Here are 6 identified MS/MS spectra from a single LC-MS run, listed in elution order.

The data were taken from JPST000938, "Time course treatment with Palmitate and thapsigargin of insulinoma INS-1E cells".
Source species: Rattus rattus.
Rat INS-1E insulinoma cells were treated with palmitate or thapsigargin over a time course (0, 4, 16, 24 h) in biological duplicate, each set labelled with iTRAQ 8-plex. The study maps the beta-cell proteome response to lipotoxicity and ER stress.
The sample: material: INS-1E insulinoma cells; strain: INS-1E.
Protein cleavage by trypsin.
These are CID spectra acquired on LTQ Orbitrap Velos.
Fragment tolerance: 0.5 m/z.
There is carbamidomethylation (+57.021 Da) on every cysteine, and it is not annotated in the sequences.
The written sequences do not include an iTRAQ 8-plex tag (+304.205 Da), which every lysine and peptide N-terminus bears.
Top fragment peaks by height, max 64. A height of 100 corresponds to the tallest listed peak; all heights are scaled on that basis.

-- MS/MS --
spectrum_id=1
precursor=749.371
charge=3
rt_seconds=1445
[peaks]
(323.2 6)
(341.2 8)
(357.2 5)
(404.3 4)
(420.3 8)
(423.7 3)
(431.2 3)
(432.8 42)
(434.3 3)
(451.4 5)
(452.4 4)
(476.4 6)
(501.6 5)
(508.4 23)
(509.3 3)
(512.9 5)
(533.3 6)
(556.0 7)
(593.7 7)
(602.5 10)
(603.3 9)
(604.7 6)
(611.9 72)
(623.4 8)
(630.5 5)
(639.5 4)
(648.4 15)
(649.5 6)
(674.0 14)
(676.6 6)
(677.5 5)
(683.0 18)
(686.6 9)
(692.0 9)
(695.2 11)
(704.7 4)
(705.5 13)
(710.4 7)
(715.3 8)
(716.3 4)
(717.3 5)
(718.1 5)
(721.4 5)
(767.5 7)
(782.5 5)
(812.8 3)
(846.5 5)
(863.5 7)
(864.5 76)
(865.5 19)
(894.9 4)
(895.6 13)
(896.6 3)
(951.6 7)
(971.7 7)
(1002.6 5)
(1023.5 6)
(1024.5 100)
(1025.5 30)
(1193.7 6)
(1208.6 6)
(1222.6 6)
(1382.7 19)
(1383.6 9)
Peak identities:
y6(2+): 432.8
y1-NH3: 434.3
y1: 451.4
y7(2+): 476.4
y2: 508.4
y2 M+1: 509.3
y10(2+): 611.9
y3: 623.4
b9(2+): 648.4
y11(2+): 676.6
b10-H2O(2+): 683.0
b10(2+): 692.0
y4: 710.4
y5: 767.5
b4: 782.5
y6-H2O: 846.5
y6: 864.5
y6 M+1: 865.5
b5: 895.6
b5 M+1: 896.6
y7: 951.6
b6: 1024.5
b6 M+1: 1025.5
b8: 1208.6
y10: 1222.6
b10: 1382.7
b10 M+1: 1383.6
Leading candidate: M[Oxidation]NESLEPSSSPGSN[Deamidated]GK
Reliability: very strong, 98%
Bond coverage: 11 of 15

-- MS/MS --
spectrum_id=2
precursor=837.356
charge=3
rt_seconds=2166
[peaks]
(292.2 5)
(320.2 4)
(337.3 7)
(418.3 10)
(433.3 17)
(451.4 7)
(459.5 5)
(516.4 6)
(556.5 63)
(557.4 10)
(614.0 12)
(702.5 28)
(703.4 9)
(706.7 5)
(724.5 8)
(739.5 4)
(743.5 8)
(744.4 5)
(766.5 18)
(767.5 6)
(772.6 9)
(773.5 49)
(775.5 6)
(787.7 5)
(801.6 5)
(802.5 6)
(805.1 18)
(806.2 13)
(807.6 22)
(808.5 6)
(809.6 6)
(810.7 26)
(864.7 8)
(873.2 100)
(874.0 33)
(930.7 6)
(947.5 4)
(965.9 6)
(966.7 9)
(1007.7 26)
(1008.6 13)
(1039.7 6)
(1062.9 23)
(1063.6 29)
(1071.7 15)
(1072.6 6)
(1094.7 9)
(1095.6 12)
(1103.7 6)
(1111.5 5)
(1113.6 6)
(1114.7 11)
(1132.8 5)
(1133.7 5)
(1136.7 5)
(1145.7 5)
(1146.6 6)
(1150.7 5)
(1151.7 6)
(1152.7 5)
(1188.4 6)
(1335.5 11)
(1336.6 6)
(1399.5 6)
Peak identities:
y6(2+): 418.3
b1: 433.3
y3: 459.5
y8(2+): 556.5
y9(2+): 614.0
y11(2+): 706.7
b4: 766.5
b4 M+1: 767.5
b11(2+): 773.5
y14(2+): 873.2
y7-NH3: 947.5
y16(2+): 965.9
y17(2+): 1039.7
y8: 1111.5
b10: 1399.5
Leading candidate: QM[Oxidation]ADGGW[Dioxidation]GEDFESCEQRR
Reliability: strong, 85%
Bond coverage: 9 of 17

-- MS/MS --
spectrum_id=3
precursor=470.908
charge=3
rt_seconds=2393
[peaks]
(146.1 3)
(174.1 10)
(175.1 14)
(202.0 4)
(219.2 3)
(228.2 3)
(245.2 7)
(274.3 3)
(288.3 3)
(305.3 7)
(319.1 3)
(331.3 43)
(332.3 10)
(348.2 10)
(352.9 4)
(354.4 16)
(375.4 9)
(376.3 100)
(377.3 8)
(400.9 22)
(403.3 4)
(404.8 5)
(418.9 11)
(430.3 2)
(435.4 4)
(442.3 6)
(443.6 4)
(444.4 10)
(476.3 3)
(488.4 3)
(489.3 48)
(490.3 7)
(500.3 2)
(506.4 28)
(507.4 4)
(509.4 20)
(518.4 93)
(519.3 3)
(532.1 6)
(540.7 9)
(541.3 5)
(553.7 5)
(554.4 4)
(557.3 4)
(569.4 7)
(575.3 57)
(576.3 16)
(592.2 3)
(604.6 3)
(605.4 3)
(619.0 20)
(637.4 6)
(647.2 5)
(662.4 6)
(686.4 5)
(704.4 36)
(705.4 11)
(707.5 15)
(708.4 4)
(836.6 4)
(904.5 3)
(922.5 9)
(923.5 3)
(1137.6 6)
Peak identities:
y1: 175.1
y2: 274.3
y5(2+): 288.3
y3: 331.3
a1: 348.2
y6(2+): 352.9
b3(2+): 354.4
b1: 376.3
b1 M+1: 377.3
b4(2+): 418.9
b5(2+): 476.3
b2: 489.3
b2 M+1: 490.3
y8-H2O(2+): 509.4
y8(2+): 518.4
b6(2+): 540.7
y5-H2O: 557.3
b7(2+): 569.4
y5: 575.3
y5 M+1: 576.3
b8(2+): 619.0
y6-H2O: 686.4
y6: 704.4
y6 M+1: 705.4
b3: 707.5
b3 M+1: 708.4
b4: 836.6
y7: 922.5
y7 M+1: 923.5
b7: 1137.6
Leading candidate: ALW[Dioxidation]EDEGVR
Reliability: strong, 90%
Bond coverage: 8 of 8

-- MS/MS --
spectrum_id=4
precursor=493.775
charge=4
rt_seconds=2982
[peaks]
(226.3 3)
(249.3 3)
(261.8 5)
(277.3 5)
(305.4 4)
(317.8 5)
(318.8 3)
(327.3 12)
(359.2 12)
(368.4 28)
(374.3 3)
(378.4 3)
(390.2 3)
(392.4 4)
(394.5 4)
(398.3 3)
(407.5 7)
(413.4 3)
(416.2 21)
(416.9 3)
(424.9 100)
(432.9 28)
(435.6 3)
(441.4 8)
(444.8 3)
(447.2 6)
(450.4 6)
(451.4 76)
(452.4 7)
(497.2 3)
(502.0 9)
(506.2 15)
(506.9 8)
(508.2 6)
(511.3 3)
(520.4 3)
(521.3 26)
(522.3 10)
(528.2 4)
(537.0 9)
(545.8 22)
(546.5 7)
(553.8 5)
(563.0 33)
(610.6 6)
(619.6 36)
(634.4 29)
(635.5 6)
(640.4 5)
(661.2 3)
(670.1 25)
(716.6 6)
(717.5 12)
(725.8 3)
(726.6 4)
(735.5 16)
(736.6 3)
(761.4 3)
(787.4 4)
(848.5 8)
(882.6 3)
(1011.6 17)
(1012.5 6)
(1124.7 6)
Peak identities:
b4(2+): 368.4
b1: 392.4
y5(2+): 424.9
y1: 451.4
y1 M+1: 452.4
b6(2+): 506.2
b2: 521.3
y7-H2O(2+): 537.0
y7(2+): 545.8
b7(2+): 563.0
y8(2+): 619.6
b3: 634.4
b3 M+1: 635.5
y9(2+): 670.1
b4-H2O or y10-H2O(2+): 717.5
b4: 735.5
b4 M+1: 736.6
b11(2+): 761.4
y5: 848.5
b5: 882.6
b6: 1011.6
b6 M+1: 1012.5
b7: 1124.7
Leading candidate: SEITFELPDNAK
Reliability: very strong, 99%
Bond coverage: 8 of 11; Peptide ends: one end was not made by the enzyme

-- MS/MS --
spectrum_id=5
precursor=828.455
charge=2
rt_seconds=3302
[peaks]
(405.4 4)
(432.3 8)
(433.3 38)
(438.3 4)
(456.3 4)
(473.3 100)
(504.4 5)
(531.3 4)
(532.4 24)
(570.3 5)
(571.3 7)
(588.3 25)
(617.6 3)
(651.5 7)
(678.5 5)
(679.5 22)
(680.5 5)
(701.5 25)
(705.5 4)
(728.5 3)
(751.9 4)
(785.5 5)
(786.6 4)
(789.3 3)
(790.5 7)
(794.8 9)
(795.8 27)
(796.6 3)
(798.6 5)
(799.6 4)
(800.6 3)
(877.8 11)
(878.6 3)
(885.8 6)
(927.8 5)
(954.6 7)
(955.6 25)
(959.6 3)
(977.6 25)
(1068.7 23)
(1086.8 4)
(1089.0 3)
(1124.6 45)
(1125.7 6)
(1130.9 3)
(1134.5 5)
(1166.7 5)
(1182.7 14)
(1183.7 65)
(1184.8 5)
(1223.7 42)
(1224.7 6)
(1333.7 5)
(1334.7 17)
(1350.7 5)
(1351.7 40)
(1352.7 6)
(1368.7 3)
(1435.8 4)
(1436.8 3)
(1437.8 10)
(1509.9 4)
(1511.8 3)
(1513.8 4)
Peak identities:
a1: 405.4
b1: 433.3
y4-NH3: 456.3
y4: 473.3
a2: 504.4
b2: 532.4
y5-H2O: 570.3
y5-NH3: 571.3
y5: 588.3
a3: 651.5
b3: 679.5
b3 M+1: 680.5
y6: 701.5
a4: 798.6
b5: 955.6
y8-H2O: 959.6
y8: 977.6
b6: 1068.7
y9: 1124.6
y9 M+1: 1125.7
b7-NH3: 1166.7
b7: 1183.7
b7 M+1: 1184.8
y10: 1223.7
y10 M+1: 1224.7
b9-H2O: 1350.7
b9-NH3: 1351.7
b9-NH3 M+1: 1352.7
b9: 1368.7
Leading candidate: QVFFELN[Deamidated]GQLR
Reliability: very strong, 99%
Bond coverage: 7 of 10

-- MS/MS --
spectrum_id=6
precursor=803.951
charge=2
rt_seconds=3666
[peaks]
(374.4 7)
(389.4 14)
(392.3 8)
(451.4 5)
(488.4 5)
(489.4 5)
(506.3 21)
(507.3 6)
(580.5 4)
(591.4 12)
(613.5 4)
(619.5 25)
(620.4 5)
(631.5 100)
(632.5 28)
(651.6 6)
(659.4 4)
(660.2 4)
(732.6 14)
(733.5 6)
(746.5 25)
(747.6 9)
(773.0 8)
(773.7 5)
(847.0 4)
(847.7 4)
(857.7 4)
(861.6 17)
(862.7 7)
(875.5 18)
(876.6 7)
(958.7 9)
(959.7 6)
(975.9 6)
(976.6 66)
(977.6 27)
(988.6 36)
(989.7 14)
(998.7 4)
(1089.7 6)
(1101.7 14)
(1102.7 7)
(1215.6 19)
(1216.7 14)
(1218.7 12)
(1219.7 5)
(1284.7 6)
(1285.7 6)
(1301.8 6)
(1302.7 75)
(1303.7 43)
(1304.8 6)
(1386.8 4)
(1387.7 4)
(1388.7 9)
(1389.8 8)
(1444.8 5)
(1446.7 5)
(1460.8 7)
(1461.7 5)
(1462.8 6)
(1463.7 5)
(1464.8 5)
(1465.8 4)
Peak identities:
y3: 389.4
b1: 392.3
b2-H2O: 488.4
b2: 506.3
b2 M+1: 507.3
a3: 591.4
y5-H2O: 613.5
b3: 619.5
b3 M+1: 620.4
y5: 631.5
y5 M+1: 632.5
b4: 732.6
b4 M+1: 733.5
y6: 746.5
y6 M+1: 747.6
b5: 861.6
b5 M+1: 862.7
y7: 875.5
y7 M+1: 876.6
b6-H2O: 958.7
b6: 976.6
b6 M+1: 977.6
y8: 988.6
y8 M+1: 989.7
b7: 1089.7
y9: 1101.7
y9 M+1: 1102.7
y10: 1215.6
y10 M+1: 1216.7
b8: 1218.7
b8 M+1: 1219.7
b9-H2O: 1301.8
b9-NH3: 1302.7
b9-NH3 M+1: 1303.7
Leading candidate: SNILEDLETLR
Reliability: very strong, 99%
Bond coverage: 8 of 10; Peptide ends: one end was not made by the enzyme